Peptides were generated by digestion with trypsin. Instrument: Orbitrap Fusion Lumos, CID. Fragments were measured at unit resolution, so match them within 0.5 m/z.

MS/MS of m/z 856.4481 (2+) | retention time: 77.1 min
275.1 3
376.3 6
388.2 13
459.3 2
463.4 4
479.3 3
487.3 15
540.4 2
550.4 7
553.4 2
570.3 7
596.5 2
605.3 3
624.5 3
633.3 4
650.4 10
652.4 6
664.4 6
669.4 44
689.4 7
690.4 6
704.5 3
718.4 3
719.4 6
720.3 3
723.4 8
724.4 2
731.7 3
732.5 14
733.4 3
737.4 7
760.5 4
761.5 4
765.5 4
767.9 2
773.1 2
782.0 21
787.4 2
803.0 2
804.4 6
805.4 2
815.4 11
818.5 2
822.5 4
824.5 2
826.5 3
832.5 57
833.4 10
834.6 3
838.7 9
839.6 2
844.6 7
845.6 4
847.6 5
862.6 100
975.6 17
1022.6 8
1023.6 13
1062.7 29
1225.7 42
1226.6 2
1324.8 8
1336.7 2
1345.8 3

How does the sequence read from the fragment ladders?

A precursor at m/z 856.4481 with charge 2+ means a neutral mass of 1710.882 Da.

y ladder as read from the C-terminus, with water plus a proton (19.018) as the base:
y1 376.3: +357.3 = K(+229.16)
y2 463.4: +87.1 = S
y3 550.4: +87.0 = S
y4 664.4: +114.0 = N
y5 765.5: +101.1 = T
y6 862.6: +97.1 = P
y7 975.6: +113.0 = L/I
y8 1062.7: +87.1 = S
y9 1225.7: +163.0 = Y
y10 1324.8: +99.1 = V
From: last y ion; to: whole peptide (MH+); difference: 387.1 = a gap (residues unknown)

Series: b; read from: N-terminus; start: a proton (1.007):
b2 275.1: +274.1 = a gap, perhaps C(+57.02) + N, or H + H
b3 388.2: +113.1 = L/I
b4 487.3: +99.1 = V
b5 650.4: +163.1 = Y
b6 737.4: +87.0 = S
b? 1336.7: +599.3 = a gap (residues unknown)
Gap from the last b ion to MH+ - H2O: 357.2 = K(+229.16)

Combined: [gap 274.1]LVYSLPTNSSK(tmt). These steps give only the mass of each gap. Mass does not tell L from I, so L stands for either.

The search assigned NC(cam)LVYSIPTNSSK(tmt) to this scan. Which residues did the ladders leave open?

NC(cam) weighs 274.074, for the gap of 274.1.
Calculated mass 1710.881 Da; observed 1710.882 Da.

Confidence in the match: 99%
Ion assignments: y1 +K(tmt) 376.3 | y2 +S 463.4 | y3 +S 550.4 | y4 +N 664.4 | y5 +T 765.5 | y6 +P 862.6 | y7 +I 975.6 | y8 +S 1062.7 | y9 +Y 1225.7 | y10 +V 1324.8 | b2 +NC(cam) 275.1 | b3 +L 388.2 | b4 +V 487.3 | b5 +Y 650.4 | b6 +S 737.4 | b12 1336.7 | y6-H2O 844.6 | b5-NH3 633.3 | b6-H2O 719.4 | b7-H2O 832.5 | a4 459.3 | a7 822.5 | p-H2O 2+ 847.6 | y9 isotope 1226.6